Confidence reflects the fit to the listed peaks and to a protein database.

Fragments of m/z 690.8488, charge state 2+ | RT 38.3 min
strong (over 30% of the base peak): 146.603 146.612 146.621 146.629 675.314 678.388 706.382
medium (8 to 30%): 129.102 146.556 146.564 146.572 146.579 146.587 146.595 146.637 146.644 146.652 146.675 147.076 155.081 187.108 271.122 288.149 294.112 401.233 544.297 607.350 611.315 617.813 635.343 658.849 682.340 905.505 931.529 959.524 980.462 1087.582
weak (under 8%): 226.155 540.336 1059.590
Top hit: RMLPHAPGVQM[Oxidation]Q (confidence 99%)
PTMs: oxidation on M11; Formula: C58H97N19O16S2; Monoisotopic mass: 1379.6802 Da; Error: +2.1 ppm; Bonds covered: 7 of 11; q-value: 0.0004
What each peak is:
y1: 147.08
y2: 294.11
y6: 675.31
y9: 980.46
b2: 288.15
b3: 401.23
b5: 635.34
b6: 706.38
b9: 959.52
b10: 1087.58
b10++: 544.30
b11++: 617.81
y6-CH4SO: 611.32
b2-NH3: 271.12
a5: 607.35
a6: 678.39
a9: 931.53
a10: 1059.59
precursor-CH4SO++: 658.85
precursor-NH3++: 682.34

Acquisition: Origin (species): Homo sapiens. Recorded for this sample: run type: fraction series; strain: SK-N-MC expressing HLA-A*02:01; material: cells; health: Ewing sarcoma; treatment: interferon gamma; dose: 100 IU/mL; time: 24 h; extract: HLA class I peptides (bb7.2 immunoprecipitation); fraction: 5. No digest: the peptides were measured without adding a protease. Fragment spectra were generated by HCD and measured on Orbitrap Fusion.